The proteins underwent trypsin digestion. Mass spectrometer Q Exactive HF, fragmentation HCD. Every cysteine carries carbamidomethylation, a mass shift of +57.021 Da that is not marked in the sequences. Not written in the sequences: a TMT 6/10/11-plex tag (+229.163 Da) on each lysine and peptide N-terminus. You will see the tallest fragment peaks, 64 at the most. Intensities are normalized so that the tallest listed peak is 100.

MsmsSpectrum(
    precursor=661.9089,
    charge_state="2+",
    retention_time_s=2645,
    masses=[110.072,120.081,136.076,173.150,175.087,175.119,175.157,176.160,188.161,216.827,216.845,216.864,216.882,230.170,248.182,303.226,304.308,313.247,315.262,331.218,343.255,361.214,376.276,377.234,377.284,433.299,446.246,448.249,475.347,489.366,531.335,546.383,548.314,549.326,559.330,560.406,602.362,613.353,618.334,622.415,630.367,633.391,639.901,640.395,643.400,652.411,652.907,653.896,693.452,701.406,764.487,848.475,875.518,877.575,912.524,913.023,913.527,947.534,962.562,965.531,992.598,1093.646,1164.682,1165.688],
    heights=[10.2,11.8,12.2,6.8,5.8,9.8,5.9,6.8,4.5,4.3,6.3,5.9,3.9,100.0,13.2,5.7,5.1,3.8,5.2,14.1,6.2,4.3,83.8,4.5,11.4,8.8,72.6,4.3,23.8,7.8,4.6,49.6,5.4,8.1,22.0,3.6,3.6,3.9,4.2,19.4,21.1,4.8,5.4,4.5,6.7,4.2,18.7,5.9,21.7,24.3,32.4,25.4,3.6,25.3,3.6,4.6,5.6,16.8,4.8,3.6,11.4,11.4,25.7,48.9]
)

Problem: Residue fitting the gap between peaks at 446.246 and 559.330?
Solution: The separation is 113.084, consistent with leucine or isoleucine (L/I) at residue mass 113.084.

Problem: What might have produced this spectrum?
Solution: TDIAAFVK (prob. 99%)

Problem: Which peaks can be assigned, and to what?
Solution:
| m/z | ion |
|---|---|
| 120.081 | immonium F |
| 230.170 | intact tag |
| 303.226 | a1 |
| 331.218 | b1 |
| 376.276 | y1 |
| 446.246 | b2 |
| 475.347 | y2 |
| 531.335 | a3 |
| 559.330 | b3 |
| 622.415 | y3 |
| 630.367 | b4 |
| 652.907 | prec-H2O^2 |
| 693.452 | y4 |
| 701.406 | b5 |
| 764.487 | y5 |
| 848.475 | b6 |
| 877.575 | y6 |
| 947.534 | b7 |
| 992.598 | y7 |